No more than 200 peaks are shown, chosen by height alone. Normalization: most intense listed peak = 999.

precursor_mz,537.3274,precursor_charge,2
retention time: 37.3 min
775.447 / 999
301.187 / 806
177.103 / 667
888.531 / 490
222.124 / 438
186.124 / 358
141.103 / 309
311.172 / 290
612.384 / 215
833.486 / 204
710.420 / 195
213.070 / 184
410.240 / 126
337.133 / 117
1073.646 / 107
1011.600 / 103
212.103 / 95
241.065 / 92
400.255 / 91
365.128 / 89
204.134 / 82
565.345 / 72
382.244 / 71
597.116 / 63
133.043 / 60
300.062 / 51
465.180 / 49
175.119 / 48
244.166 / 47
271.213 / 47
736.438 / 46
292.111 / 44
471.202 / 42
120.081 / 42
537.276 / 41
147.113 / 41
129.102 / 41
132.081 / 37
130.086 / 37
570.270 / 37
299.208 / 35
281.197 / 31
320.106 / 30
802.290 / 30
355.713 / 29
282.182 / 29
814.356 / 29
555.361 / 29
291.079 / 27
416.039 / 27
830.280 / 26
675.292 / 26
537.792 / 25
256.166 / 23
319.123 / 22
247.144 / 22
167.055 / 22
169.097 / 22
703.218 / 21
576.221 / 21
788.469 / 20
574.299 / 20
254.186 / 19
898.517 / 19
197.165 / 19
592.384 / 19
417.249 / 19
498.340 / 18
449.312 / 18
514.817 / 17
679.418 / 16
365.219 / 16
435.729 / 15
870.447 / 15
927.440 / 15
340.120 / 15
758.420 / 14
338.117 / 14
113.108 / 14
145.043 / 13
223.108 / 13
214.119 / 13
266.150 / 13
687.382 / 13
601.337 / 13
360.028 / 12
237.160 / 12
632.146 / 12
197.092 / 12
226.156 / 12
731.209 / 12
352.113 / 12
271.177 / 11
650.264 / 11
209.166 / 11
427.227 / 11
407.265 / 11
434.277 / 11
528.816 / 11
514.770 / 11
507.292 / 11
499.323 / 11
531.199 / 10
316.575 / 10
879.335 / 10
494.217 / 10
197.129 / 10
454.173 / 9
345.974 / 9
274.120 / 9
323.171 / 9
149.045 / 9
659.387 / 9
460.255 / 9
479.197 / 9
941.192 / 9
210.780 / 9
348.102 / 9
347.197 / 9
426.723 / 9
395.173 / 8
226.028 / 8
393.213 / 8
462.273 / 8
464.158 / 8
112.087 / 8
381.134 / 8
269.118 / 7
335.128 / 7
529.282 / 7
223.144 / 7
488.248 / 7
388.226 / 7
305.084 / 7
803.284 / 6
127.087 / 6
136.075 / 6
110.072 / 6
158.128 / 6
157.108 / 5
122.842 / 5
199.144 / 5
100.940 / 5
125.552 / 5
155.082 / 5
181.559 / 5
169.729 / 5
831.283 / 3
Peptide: K[Carbamidomethyl]LYGGPLLR
Confidence in the match: 0.85
Alternatives: [Carbamidomethyl]-KLYGGPLLR (confidence 0.05)
Mass error: +0.9 ppm
Matched intensity: 26%
Residues the ladder does not order: P6-L8
Fragment assignments, taking the likeliest candidate: 112.087 [imm R-NH3], 136.075 [imm Y], 157.108 [y1-H2O], 158.128 [a1], 175.119 [y1], 212.103 [int(GGP)], 271.177 [y2-NH3], 271.213 [a2], 281.197 [b2-H2O], 282.182 [b2-NH3], 299.208 [b2], 388.226 [y7(2+)], 434.277 [a3], 462.273 [b3], 498.340 [y4], 528.816 [parent-NH3(2+)], 555.361 [y5], 612.384 [y6], 758.420 [y7-NH3], 775.447 [y7], 888.531 [y8], 1073.646 [parent]

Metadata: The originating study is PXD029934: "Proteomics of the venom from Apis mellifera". The biological material was derived from Apis mellifera. Recorded for this sample: material: crude venom. Enzymatic digestion was performed using trypsin. Source instrument: Q Exactive HF-X.